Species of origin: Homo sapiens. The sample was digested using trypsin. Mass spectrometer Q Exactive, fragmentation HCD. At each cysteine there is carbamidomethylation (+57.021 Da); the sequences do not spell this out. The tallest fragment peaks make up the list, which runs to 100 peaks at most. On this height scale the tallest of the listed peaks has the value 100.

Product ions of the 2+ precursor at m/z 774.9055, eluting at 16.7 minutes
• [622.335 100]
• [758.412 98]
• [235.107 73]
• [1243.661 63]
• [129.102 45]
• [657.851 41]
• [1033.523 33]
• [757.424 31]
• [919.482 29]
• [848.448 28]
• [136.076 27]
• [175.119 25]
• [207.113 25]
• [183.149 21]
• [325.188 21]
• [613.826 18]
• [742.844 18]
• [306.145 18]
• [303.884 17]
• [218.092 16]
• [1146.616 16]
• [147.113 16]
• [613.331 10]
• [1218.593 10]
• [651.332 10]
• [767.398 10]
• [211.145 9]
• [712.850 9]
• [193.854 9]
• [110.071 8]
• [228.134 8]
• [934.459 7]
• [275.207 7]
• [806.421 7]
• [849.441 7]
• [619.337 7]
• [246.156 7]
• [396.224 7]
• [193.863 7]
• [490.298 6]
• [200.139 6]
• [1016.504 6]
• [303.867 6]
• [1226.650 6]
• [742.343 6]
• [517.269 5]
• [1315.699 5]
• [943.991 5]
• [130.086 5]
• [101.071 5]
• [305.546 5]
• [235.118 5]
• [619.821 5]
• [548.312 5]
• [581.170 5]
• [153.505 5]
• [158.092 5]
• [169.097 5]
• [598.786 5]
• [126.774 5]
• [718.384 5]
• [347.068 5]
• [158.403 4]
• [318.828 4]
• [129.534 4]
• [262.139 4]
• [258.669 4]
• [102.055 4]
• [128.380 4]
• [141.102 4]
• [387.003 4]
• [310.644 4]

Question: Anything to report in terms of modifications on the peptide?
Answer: Nope.

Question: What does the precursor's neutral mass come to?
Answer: 1547.796 Da, where the mass equals 2 times (m/z − 1.00728).

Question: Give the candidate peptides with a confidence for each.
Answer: YAAPLNATQESQKK
Certainty: 99%

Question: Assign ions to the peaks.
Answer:
101.071: imm(Q)
102.055: imm(E)
129.102: y1-H2O
130.086: y1-NH3
136.076: imm(Y)
141.102: internal AP-CO
147.113: y1
169.097: internal AP
183.149: internal PL-CO
200.139: internal LN-CO
207.113: a2
211.145: internal PL
228.134: internal LN
235.107: b2
275.207: y2
306.145: b3
325.188: internal PLN
396.224: internal APLN
490.298: y4
517.269: y9^2
613.331: y11-H2O^2
613.826: y11-NH3^2
619.337: y5
622.335: y11^2
657.851: y12^2
848.448: y7
919.482: y8
1016.504: y9-NH3
1033.523: y9
1146.616: y10
1226.650: y11-NH3
1243.661: y11